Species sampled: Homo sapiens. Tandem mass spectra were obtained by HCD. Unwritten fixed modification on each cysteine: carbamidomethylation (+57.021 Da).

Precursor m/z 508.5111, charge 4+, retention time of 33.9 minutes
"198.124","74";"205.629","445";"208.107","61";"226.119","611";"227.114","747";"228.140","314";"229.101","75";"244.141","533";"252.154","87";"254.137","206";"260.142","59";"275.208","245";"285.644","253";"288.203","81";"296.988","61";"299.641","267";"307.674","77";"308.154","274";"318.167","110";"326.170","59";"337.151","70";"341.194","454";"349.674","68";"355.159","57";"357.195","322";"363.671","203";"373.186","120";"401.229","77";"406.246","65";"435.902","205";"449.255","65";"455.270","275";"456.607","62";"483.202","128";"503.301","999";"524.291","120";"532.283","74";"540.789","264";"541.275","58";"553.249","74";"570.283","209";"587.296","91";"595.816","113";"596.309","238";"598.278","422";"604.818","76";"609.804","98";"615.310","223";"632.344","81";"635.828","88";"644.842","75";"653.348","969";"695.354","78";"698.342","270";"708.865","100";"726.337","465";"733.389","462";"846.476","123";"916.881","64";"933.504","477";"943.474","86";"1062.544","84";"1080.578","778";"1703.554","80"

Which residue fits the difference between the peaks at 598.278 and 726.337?
Taking the difference yields 128.059, in agreement with glutamine (Q), residue mass 128.059.

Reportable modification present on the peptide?
No, there is none to report.

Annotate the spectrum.
198.124 int. QP-CO, 226.119 int. QP, 227.114 b2-NH3, 229.101 int. PM, 244.141 b2, 252.154 y4²⁺, 260.142 int. MK, 275.208 y2, 299.641 b5²⁺, 307.674 y5-H2O²⁺, 341.194 b3, 355.159 b6-NH3²⁺, 357.195 int. PMK, 363.671 b6²⁺, 373.186 int. PQF, 406.246 y3, 435.902 y11³⁺, 483.202 int. PPCQ, 503.301 y4, 532.283 y9-NH3²⁺, 540.789 y9²⁺, 570.283 a5, 595.816 y10-H2O²⁺, 596.309 y10-NH3²⁺, 598.278 b5, 604.818 y10²⁺, 615.310 y5-NH3, 632.344 y5, 644.842 y11-NH3²⁺, 653.348 y11²⁺, 698.342 a6, 708.865 y12-NH3²⁺, 726.337 b6, 733.389 y6, 846.476 y7, 933.504 y8, 1080.578 y9

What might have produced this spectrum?
1. SRPPCQPQFSLTEPMKK (confidence 99%)

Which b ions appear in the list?
b2, b3, b5 and b6.

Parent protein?
BRISC and BRCA1-A complex member 1 (BABAM1, Q9NWV8), residues 218 to 234.

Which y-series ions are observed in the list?
y2, y3, y4, y5, y6, y7, y8, y9, y10 and y11.

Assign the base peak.
mz=503.301; ion=y4; description=the last 4 residues (PMKK), charge 1+